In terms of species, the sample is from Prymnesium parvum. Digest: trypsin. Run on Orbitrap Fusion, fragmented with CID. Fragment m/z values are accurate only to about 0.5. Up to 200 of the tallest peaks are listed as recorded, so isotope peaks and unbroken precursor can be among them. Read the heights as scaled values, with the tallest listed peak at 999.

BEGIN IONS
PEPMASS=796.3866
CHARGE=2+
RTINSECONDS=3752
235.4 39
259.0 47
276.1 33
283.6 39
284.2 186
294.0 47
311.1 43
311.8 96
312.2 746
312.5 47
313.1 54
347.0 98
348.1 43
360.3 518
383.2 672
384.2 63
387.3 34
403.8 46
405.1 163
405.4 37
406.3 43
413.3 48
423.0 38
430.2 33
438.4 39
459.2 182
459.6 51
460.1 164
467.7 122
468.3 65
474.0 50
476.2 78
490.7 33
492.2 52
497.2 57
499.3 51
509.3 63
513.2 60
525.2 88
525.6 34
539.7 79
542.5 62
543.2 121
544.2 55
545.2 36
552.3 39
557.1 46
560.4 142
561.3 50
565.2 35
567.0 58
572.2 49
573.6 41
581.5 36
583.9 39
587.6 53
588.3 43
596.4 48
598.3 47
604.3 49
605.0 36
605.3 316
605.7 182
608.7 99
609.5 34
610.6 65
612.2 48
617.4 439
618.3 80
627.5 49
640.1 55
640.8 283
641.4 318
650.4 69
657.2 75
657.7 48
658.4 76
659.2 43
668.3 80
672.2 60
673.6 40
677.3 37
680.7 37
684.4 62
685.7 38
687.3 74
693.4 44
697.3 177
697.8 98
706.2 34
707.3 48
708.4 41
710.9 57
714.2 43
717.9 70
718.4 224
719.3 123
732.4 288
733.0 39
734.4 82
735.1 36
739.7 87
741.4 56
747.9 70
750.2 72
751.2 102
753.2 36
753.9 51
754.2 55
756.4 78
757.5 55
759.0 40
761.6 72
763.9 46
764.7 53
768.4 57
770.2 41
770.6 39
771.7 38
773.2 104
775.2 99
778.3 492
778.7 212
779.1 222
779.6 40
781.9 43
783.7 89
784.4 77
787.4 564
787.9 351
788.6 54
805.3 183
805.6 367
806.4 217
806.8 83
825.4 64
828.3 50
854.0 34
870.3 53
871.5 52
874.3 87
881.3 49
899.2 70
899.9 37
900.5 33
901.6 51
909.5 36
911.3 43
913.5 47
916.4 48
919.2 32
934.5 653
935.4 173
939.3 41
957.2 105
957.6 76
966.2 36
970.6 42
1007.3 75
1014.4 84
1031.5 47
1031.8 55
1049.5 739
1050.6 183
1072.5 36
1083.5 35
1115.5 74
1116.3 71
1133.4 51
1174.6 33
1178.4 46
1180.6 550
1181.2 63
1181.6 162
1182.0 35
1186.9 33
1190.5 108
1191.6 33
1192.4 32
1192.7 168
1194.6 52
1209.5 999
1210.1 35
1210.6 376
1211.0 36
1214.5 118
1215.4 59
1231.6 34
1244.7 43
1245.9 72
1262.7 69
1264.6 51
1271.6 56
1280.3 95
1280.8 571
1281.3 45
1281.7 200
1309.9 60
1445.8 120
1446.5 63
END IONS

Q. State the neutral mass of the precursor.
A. 1590.759 Da, the result of (m/z minus 1.00728) times 2.

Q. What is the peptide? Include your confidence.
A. (+27.99)-GLLAC(+57.02)DESTGTVGKR
Certainty: 90%
Alternative assignments: n/a

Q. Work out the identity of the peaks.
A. 284.2 = a3 | 312.2 = b3 | 360.3 = y3 | 383.2 = b4 | 384.2 = b4 13C | 459.2 = y4 | 467.7 = y9^2 | 525.2 = b5-H2O or y10^2 | 543.2 = b5 | 544.2 = b5 13C | 560.4 = y5 | 561.3 = y5 13C | 605.3 = y11^2 | 617.4 = y6 | 618.3 = y6 13C | 640.8 = y12^2 | 658.4 = b6 | 659.2 = b6 13C | 697.3 = y13^2 | 718.4 = y7 | 719.3 = y7 13C | 787.9 = prec-H2O^2 | 805.6 = y8 | 874.3 = b8 | 934.5 = y9 | 935.4 = y9 13C | 1014.4 = b10-H2O | 1031.5 = y10-H2O | 1049.5 = y10 | 1050.6 = y10 13C | 1115.5 = b11-H2O | 1133.4 = b11 | 1209.5 = y11 | 1214.5 = b12-H2O | 1215.4 = b12-H2O 13C | 1271.6 = b13-H2O | 1280.8 = y12